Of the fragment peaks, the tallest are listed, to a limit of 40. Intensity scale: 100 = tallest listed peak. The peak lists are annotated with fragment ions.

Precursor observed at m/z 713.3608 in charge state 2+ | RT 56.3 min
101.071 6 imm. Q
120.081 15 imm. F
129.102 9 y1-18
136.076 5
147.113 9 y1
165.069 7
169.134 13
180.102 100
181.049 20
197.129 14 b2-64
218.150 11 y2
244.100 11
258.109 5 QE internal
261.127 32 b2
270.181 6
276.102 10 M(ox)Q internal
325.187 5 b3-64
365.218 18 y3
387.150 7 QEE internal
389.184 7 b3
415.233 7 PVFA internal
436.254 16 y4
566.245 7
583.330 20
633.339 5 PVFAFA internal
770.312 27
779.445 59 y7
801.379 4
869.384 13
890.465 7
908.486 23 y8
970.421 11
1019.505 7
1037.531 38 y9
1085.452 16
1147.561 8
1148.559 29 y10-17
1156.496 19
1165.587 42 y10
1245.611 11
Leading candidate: IM(ox)QEEPVFAFAK
Probability: 99%
Modified residues: oxidation on M2 | Calculated monoisotopic mass: 1424.7010 Da | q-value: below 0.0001 | Source protein: Glutaminase A (SMACR_02525, A0A8S8ZQD4) | Location: 257-268 | Precursor neutral mass: 1424.707 Da

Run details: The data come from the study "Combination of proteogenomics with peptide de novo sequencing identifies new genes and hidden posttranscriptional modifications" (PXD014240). The material is from Sordaria macrospora. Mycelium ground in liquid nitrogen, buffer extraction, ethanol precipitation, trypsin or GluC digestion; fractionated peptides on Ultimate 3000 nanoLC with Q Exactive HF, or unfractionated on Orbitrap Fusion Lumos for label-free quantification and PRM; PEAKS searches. Sample conditions: strain: R19027 (wild type); genotype: wild type; genome: PRJNA391581; material: mycelium; time: 7 days; medium: BMM liquid medium; method: trypsin digestion, pH 8. The proteins underwent trypsin digestion.